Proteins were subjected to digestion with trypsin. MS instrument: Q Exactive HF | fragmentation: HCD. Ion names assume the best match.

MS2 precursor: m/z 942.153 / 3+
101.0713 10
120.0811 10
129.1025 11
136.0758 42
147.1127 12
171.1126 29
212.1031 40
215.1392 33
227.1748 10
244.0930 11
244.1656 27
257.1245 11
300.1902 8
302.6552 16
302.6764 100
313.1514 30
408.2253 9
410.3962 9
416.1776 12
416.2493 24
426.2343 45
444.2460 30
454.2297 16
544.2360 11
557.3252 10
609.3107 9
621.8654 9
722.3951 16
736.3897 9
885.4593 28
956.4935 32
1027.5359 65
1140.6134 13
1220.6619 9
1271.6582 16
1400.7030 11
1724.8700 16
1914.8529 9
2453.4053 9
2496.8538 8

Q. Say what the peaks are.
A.
147.11  y1
244.17  y2
609.31  y5
722.40  y6
885.46  y7
956.49  y8
1027.54  y9
1140.61  y10
1271.66  y11
1400.70  y12
1724.87  y15
171.11  b2
444.25  b5
557.33  b6
129.10  y1-H2O
426.23  b5-H2O
416.25  a5
212.10  internal PN
215.14  internal IT
244.09  internal DQ
257.12  internal QQ
300.19  internal SVI
416.18  internal TADQ
454.23  internal PNIE
101.07  imm Q
136.08  imm Y

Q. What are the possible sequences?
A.
1) IGSSVITADQQPNIEMIAAYLNNHPK (0.99)

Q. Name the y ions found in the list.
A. y1, y2, y5, y6, y7, y8, y9, y10, y11, y12 and y15.

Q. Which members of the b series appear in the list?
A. b2, b5 and b6.